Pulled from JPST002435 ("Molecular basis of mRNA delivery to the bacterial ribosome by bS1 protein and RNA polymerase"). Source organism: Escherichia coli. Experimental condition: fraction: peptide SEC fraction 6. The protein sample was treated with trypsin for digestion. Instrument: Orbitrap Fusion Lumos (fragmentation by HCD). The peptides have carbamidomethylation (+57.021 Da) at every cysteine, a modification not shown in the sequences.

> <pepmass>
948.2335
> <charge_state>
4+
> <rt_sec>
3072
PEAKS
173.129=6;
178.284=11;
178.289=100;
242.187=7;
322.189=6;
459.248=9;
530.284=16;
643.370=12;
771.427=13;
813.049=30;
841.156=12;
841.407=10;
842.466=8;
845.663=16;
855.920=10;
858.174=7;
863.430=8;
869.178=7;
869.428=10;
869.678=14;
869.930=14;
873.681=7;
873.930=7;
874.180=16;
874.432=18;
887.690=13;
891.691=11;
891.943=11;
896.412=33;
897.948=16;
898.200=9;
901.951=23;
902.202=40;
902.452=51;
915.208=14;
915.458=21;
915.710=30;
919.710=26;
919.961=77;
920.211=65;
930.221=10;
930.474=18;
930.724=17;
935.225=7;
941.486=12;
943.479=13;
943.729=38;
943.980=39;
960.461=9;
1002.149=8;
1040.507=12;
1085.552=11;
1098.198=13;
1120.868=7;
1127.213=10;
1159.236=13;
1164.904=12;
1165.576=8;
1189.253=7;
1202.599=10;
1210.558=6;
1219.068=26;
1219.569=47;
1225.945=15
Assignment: no peptide assigned
Precursor neutral mass: 3788.905 Da